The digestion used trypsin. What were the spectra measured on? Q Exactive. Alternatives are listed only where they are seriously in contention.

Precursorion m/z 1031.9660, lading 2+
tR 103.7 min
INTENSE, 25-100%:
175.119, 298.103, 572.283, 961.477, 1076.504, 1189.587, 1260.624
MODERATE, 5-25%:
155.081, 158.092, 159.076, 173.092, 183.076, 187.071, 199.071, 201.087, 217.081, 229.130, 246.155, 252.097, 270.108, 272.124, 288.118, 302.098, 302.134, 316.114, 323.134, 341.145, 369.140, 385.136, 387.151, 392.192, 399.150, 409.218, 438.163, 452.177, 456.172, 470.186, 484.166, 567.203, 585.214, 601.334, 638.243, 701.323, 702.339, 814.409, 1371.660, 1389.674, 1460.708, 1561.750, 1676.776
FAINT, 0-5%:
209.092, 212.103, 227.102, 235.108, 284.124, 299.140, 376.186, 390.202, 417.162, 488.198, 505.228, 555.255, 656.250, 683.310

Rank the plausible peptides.
EADADTAEAIDFLEYYAR
ID confidence: firm

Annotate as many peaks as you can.
961.48	y7
572.28	y4
1076.50	y8
1260.62	y10
1189.59	y9
298.10	b3-18
175.12	y1
1460.71	y12
183.08	b2-18
369.14	b4-18
187.07	int. AD
1389.67	y11
814.41	y6
585.21	b6-18
217.08	int. DT
201.09	b2
1561.75	y13
409.22	y3
701.32	y5
173.09	a2
246.16	y2
302.10	int. DAD
316.11	b3
1371.66	y11-18
288.12	a3
159.08	int. AD-28
1676.78	y14
229.13	y2-17
199.07	int. DT-18
302.13	int. TAE
158.09	y1-17
272.12	int. AEA
484.17	b5-18
392.19	y3-17
387.15	b4
284.12	int. TAE-18
235.11	int. YA
683.31	y5-18
376.19	int. IDF
555.26	y4-17
390.20	int. FLE
656.25	b7-18
417.16	int. DTAE
505.23	int. DFLE

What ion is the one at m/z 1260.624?
The peak at m/z 1260.624 belongs to y10, i.e. the last 10 residues (AIDFLEYYAR), charge 1+.

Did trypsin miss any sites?
No missed cleavages.

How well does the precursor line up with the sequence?
Theoretical m/z 1031.9656; mass error +0.3 ppm.

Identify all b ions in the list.
b2, b3 and b4.